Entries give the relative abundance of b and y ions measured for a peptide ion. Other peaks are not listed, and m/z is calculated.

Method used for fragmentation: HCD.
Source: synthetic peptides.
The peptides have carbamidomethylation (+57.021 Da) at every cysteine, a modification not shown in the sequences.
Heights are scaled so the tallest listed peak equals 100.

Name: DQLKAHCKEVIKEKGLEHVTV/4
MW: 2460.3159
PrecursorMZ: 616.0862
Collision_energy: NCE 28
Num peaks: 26
110.071 9 imm H
118.086 16 y1
219.134 78 y2
244.093 36 b2
318.202 4 y3
491.250 16 b8²⁺
506.277 5 y9²⁺
527.280 11 b13³⁺
555.772 7 b9²⁺
569.979 19 b14³⁺
570.325 32 y10²⁺
584.304 6 y5
590.326 12 y15³⁺
605.306 11 b10²⁺
659.691 6 y17³⁺
661.848 10 b11²⁺
693.368 10 b6
702.389 12 y18³⁺
715.381 100 b18³⁺
740.084 30 y19³⁺
740.922 10 y13²⁺
748.404 86 b19³⁺
754.409 10 y7
782.086 11 b20³⁺
804.970 9 y14²⁺
882.504 7 y8

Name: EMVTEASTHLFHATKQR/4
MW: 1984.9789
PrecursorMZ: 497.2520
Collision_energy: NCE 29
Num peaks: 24
175.119 9 y1
261.090 8 b2
303.178 4 y2
370.712 3 y6²⁺
379.881 4 y9³⁺
413.563 4 y10³⁺
442.574 9 y11³⁺
444.246 4 y7²⁺
466.253 41 y12³⁺
500.788 12 y8²⁺
509.267 18 y13³⁺
532.320 9 y4
542.950 100 y14³⁺
569.317 16 y9²⁺
575.973 17 y15³⁺
603.357 13 y5
619.841 9 y10²⁺
663.357 36 y11²⁺
698.876 90 y12²⁺
763.397 37 y13²⁺
778.364 39 b14²⁺
813.921 22 y14²⁺
887.485 6 y7
1000.569 4 y8

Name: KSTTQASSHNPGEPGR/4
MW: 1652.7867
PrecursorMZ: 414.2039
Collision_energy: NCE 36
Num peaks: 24
159.095 1 b3²⁺
165.100 22 y3²⁺
175.119 24 y1
216.134 5 b2
232.140 21 y2
306.659 4 y6²⁺
317.182 4 b3
329.193 100 y3
418.230 8 b4
432.210 3 y8²⁺
458.236 7 y4
464.728 4 b9²⁺
475.726 2 y9²⁺
515.257 10 y5
519.242 3 y10²⁺
521.749 9 b10²⁺
546.288 4 b5
554.760 3 y11²⁺
612.310 67 y6
704.357 1 b7
726.353 20 y7
791.389 3 b8
863.412 2 y8
928.448 1 b9

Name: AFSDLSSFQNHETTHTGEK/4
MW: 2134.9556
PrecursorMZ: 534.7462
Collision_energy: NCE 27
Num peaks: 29
147.113 2 y1
219.113 19 b2
286.145 1 y5²⁺
306.145 1 b3
333.177 2 y3
421.172 1 b4
434.225 4 y4
476.888 2 y12³⁺
505.899 5 y13³⁺
520.244 3 y9²⁺
534.910 12 y14³⁺
571.283 1 y5
572.604 10 y15³⁺
577.265 5 y10²⁺
610.947 2 y16³⁺
639.957 5 y17³⁺
641.295 6 y11²⁺
672.331 2 y6
714.829 17 y12²⁺
758.345 39 y13²⁺
773.379 2 y7
801.861 100 y14²⁺
858.403 31 y15²⁺
902.400 3 b16²⁺
902.421 3 y8
915.916 8 y16²⁺
959.432 2 y17²⁺
1039.480 1 y9
1153.523 2 y10